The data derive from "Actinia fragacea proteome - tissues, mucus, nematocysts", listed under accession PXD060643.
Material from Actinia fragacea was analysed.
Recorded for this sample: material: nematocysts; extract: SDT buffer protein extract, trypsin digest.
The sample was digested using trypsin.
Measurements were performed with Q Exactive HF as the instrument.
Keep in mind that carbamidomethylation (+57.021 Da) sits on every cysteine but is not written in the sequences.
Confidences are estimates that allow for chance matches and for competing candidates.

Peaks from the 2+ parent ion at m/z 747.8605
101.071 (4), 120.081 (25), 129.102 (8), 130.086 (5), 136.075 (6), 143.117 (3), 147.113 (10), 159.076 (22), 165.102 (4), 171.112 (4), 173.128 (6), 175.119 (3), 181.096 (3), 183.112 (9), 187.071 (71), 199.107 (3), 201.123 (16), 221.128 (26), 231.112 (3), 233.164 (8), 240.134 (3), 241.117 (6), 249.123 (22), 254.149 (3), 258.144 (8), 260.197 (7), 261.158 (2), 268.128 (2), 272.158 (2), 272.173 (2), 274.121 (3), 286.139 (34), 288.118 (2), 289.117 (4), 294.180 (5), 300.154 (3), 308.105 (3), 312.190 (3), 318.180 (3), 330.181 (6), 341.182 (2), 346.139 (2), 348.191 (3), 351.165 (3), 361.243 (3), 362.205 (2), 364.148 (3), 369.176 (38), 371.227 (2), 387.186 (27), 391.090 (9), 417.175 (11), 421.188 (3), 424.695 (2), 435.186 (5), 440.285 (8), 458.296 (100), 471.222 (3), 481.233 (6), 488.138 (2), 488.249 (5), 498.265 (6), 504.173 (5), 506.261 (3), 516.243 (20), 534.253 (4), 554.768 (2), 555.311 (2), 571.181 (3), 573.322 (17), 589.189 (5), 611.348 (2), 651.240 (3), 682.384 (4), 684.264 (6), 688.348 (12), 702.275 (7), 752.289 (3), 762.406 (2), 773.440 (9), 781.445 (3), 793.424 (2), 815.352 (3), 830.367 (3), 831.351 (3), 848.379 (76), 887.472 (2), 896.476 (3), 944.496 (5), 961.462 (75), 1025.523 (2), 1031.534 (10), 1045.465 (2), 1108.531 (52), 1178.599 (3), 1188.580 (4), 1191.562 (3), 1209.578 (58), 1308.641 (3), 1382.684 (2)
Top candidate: DAVTFICDDPTIK
Posterior probability: 99%
Mods: only the fixed ones; Calculated monoisotopic mass: 1493.7072 Da; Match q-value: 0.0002; From protein: methylmalonate-semialdehyde dehydrogenase (CoA acylating) (LOC116297478, A0A6P8IA40); Location: 233-245; Measured neutral mass: 1493.706 Da
Fragment assignments:
y_1 +K 147.113
y_2 +I 260.197
y_3 +T 361.243
y_4 +P 458.296
y_5 +D 573.322
y_6 +D 688.348
y_7 +C 848.379
y_7^2+ 424.695
y_8 +I 961.462
y_8^2+ 481.233
y_9 +F 1108.531
y_9^2+ 554.768
y_10 +T 1209.578
y_11 +V 1308.641
b_2 +DA 187.071
b_3 +V 286.139
b_4 +T 387.186
b_5 +F 534.253
y_1-H2O 129.102
y_1-NH3 130.086
y_4-H2O 440.285
y_5-H2O 555.311
y_7-H2O 830.367
y_7-NH3 831.351
y_10-H2O 1191.562
b_3-H2O 268.128
b_4-H2O 369.176
b_5-H2O 516.243
a_2 159.076
a_3 258.144
a_5 506.261
int AV-CO 143.117
int AV 171.112
int VT-CO 173.128
int PT-H2O 181.096
int VT-H2O 183.112
int PT 199.107
int VT 201.123
int TF-CO 221.128
int TF-H2O 231.112
int FI-CO 233.164
int TF 249.123
int AVT-H2O 254.149
int FI 261.158
int AVT 272.158
int IC 274.121
int PTI-H2O 294.180
int PTI 312.190
int VTF-H2O 330.181
int VTF 348.191
int TFI 362.205
int CDD 391.090
int FIC 421.188
int ICDD 504.173
Imm-F 120.081